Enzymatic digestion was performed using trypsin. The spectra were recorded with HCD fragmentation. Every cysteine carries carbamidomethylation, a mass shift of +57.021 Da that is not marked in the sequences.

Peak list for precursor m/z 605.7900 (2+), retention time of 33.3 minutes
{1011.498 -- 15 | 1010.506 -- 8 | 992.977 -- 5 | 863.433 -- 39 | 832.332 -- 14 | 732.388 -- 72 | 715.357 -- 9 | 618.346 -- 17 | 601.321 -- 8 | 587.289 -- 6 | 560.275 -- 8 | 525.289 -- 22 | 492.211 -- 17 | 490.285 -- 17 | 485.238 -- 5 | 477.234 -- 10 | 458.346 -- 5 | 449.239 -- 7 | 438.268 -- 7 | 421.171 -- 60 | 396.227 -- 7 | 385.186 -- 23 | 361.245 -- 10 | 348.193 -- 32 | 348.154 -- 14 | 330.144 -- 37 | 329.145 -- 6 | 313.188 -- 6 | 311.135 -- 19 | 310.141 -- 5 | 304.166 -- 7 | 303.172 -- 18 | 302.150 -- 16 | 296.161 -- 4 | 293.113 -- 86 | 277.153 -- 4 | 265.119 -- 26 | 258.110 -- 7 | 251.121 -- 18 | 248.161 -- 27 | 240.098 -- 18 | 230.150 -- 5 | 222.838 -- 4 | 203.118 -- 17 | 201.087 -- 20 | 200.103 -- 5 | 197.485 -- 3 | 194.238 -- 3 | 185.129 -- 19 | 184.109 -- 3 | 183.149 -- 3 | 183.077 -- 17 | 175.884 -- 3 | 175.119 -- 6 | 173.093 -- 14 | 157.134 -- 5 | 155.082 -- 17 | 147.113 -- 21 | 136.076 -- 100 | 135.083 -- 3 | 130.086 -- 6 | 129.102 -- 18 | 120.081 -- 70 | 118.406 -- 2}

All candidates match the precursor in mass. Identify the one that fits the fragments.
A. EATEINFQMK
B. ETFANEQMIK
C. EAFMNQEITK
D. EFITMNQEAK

EAFMNQEITK, candidate C. The b and y ions that match come to 3 for A, 1 for B, 10 for C and 1 for D.

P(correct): 99%
Peak identities: 732.39 y6+, 120.08 imm. F, 863.43 y7+, 330.14 b3-H2O+, 248.16 y2+, 147.11 y1+, 201.09 b2+, 129.10 y1-H2O+, 183.08 b2-H2O+, 490.29 y4+, 618.35 y5+, 173.09 a2+, 832.33 b7-H2O+, 348.15 b3+, 361.25 y3+, 715.36 y6-NH3+, 1010.51 y8+, 601.32 y5-NH3+, 130.09 y1-NH3+, 230.15 y2-H2O+, 485.24 internal NQEI